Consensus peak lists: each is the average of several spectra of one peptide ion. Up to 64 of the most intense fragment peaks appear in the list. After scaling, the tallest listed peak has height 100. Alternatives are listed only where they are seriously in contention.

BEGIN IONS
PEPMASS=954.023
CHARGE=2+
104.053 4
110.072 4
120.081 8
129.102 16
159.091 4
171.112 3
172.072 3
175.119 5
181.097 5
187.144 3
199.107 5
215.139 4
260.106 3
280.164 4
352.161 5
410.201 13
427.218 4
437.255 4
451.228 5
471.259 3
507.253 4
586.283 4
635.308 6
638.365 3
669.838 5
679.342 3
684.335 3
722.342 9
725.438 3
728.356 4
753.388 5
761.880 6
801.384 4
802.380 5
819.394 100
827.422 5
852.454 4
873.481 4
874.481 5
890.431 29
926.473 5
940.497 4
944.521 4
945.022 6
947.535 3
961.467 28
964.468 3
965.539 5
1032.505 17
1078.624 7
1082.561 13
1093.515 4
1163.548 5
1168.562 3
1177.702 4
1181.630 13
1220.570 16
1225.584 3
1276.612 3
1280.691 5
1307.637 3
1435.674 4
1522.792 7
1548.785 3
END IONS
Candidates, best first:
- KVGVN(deam)QVVGVNLFDVYR	90%
Formula: C87H139N23O25; Calculated monoisotopic mass: 1906.0312 Da; Share of listed intensity explained: 14%; Order not shown by the fragments: K1-Q6, G9-V10, N11-D14, V15-Y16
Matched peaks:
ion	m/z
imm(F)	120.081
y1	175.119
y3	437.255
y13-H2O(2+)	753.388
y7	926.473
parent-H2O(2+)	945.022
y9	1082.561
y10	1181.630
y11	1280.691

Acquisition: The sample material stems from Escherichia coli. Dissociation method: HCD.